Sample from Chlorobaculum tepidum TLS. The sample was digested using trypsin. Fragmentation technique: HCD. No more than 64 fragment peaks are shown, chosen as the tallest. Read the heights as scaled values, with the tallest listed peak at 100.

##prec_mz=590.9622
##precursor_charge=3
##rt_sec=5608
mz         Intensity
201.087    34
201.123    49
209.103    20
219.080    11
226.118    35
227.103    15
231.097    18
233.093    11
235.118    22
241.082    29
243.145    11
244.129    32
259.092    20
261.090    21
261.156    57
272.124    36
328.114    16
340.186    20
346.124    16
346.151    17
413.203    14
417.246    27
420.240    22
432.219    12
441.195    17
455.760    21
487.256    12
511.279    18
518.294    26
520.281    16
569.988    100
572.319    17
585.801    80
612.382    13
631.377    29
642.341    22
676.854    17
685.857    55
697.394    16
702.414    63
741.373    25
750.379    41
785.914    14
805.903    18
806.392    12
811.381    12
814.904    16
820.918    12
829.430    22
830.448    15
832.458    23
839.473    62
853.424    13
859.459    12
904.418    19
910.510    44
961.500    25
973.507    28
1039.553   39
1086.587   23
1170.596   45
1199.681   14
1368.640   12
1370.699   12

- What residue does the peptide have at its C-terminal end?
  Lysine, symbol K.

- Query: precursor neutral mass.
  Evaluating 3 × (m/z − 1.00728) gives 1769.865 Da.

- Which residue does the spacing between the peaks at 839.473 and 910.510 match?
  The two peaks differ by 71.037; this matches alanine (A), residue mass 71.037.

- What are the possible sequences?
  AAEESLMEAHALTGVNK
ID confidence: very strong

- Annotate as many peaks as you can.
  261.156  y(2)
417.246  y(4)
518.294  y(5)
631.377  y(6)
702.414  y(7)
839.473  y(8)
420.240  y(8) 2+
910.510  y(9)
455.760  y(9) 2+
1039.553  y(10)
520.281  y(10) 2+
1170.596  y(11)
585.801  y(11) 2+
642.341  y(12) 2+
1370.699  y(13)
685.857  y(13) 2+
750.379  y(14) 2+
814.904  y(15) 2+
272.124  b(3)
243.145  y(2)-H2O
511.279  y(10)-H2O 2+
676.854  y(13)-H2O 2+
741.373  y(14)-H2O 2+
805.903  y(15)-H2O 2+
806.392  y(15)-NH3 2+
244.129  a(3)
201.087  internal AE
201.123  internal SL
209.103  internal AH
231.097  internal EE-CO
233.093  internal ME-CO
241.082  internal EE-H2O
259.092  internal EE
261.090  internal ME
328.114  internal EES-H2O
346.124  internal EES

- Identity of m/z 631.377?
  Identity of m/z 631.377: y(6) - the last 6 residues (LTGVNK), charge 1+.

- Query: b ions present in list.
  b3.

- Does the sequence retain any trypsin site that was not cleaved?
  No missed cleavages.